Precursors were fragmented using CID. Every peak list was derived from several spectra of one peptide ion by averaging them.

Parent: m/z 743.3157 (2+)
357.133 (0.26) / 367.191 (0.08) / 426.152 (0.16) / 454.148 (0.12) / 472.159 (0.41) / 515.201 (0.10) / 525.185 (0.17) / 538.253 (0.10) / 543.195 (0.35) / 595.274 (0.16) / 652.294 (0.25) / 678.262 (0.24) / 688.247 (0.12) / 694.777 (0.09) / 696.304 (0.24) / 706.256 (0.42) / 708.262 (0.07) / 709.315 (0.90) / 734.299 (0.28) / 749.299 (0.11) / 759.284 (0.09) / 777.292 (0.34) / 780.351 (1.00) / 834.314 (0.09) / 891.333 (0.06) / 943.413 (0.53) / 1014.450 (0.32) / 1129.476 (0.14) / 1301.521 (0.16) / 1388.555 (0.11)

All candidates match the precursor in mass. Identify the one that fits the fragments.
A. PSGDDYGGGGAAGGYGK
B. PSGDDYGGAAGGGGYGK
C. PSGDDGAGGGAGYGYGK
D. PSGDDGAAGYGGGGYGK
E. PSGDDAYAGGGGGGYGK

The answer is E.

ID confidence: confident, 99%
Marked peaks:
b4: 357.133
y3: 367.191
b5-H2O: 454.148
b5: 472.159
a6: 515.201
b6-H2O: 525.185
y6: 538.253
b6: 543.195
y7: 595.274
y8: 652.294
a7: 678.262
b7-H2O: 688.247
y16++: 694.777
b7: 706.256
y9: 709.315
p-H2O++: 734.299
a8: 749.299
b8-H2O: 759.284
b8: 777.292
y10: 780.351
b9: 834.314
b10: 891.333
y11: 943.413
y12: 1014.450
y13: 1129.476
y15: 1301.521
y16: 1388.555